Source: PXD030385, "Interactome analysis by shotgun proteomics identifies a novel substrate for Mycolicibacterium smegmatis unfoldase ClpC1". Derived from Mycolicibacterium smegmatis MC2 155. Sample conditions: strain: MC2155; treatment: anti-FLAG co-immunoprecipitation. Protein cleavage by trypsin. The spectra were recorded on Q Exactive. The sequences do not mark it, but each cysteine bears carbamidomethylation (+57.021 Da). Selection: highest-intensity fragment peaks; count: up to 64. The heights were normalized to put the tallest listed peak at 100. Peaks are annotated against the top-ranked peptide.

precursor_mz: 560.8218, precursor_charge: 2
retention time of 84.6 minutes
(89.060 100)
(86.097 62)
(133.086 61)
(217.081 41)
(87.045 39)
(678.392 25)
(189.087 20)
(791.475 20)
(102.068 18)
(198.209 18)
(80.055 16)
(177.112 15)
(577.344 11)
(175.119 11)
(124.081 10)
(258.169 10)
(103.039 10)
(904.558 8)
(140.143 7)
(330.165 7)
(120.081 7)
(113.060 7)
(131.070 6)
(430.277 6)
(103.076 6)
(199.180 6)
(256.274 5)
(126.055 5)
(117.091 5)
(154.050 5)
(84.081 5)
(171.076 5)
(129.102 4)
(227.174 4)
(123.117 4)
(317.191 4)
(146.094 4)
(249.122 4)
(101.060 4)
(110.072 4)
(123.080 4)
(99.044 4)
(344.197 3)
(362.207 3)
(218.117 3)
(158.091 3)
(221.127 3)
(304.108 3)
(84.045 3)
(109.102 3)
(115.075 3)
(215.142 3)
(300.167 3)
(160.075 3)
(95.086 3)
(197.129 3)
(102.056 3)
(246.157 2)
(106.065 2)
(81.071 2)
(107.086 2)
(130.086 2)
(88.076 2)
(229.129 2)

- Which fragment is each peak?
  84.05 is imm(E-H2O), 86.10 is imm(L/I), 102.06 is imm(E), 120.08 is imm(F), 158.09 is y1-NH3, 175.12 is y1, 189.09 is a2, 217.08 is b2, 229.13 is y2-NH3, 246.16 is y2, 300.17 is y3-NH3, 317.19 is y3, 330.17 is b3, 344.20 is LTF-H2O internal, 362.21 is LTF internal, 430.28 is y4, 577.34 is y5, 678.39 is y6, 791.48 is y7, 904.56 is y8

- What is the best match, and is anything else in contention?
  {"SEILTFLAAR": "very high"}

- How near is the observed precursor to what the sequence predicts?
  The error is +0.2 ppm relative to the theoretical m/z of 560.8217.

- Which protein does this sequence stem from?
  Hydrolase (MSMEI_1913, I7FA22), residues 243 to 252 (not unique: other genes encoding it, 1).

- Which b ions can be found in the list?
  b2 and b3.

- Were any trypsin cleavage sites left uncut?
  None.